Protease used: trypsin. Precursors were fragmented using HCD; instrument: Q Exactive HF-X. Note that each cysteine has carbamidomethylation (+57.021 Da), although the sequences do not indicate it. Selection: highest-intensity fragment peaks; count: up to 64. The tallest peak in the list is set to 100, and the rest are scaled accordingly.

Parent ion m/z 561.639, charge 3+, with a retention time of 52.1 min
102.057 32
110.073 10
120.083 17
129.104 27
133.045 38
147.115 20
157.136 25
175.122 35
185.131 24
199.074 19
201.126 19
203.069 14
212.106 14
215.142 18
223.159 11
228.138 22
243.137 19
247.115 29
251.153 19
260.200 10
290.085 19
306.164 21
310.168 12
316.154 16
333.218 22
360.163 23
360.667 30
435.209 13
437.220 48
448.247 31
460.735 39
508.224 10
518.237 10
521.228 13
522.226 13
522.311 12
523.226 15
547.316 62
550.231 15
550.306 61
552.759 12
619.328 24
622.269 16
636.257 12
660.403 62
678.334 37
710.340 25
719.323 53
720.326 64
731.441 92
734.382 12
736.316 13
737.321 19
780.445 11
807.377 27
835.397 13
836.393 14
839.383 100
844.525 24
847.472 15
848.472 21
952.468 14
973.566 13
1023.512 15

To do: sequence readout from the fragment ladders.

Precursor neutral mass is 1681.895 Da (m/z 561.639, charge state 3+).

y ladder (C-terminus first), start = water + proton (19.018):
y1 147.115: +128.097 = K
y3 333.218: +186.103 = a gap consistent with S + V
y4 448.247: +115.029 = D
y5 547.316: +99.069 = V
y6 660.403: +113.087 = L/I
y7 731.441: +71.038 = A
y8 844.525: +113.084 = L/I
y9 973.566: +129.041 = E
Subtracting the last y ion from MH+: 709.34 = residues not identified by this step

The b-ion series, read from the N-terminus, with a start of 1.007 (one proton):
b2 251.153: +250.146 = a gap consistent with H + L/I
b(n) 437.220: +186.067 = a gap consistent with W, or A + D, or E + G
b(n) 550.306: +113.086 = L/I
b(n) 710.340: +160.034 = C(+57.02)
b(n) 839.383: +129.043 = E
b(n) 952.468: +113.085 = L/I
b(n) 1023.512: +71.044 = A

What the steps support is [250.146][186.067]LCELALVD[186.103]K; they leave the rest open. Each L may be isoleucine.

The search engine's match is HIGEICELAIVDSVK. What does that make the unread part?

250.146 Da is HI, whose residues add up to 250.143.
186.067 Da is GE, whose residues add up to 186.064.
186.103 Da is SV, whose residues add up to 186.100.
Whole peptide: calculated 1681.871 Da, measured 1681.895.

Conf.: near certain
Matched peaks: 102.057 is E immonium; 110.073 is H immonium; 129.104 is y1-H2O; 133.045 is C(cam) immonium; 147.115 is y1; 223.159 is a2; 251.153 is b2; 333.218 is y3; 437.220 is b4; 448.247 is y4; 522.311 is a5; 547.316 is y5; 550.306 is b5; 660.403 is y6; 710.340 is b6; 731.441 is y7; 839.383 is b7; 844.525 is y8; 952.468 is b8; 973.566 is y9; 1023.512 is b9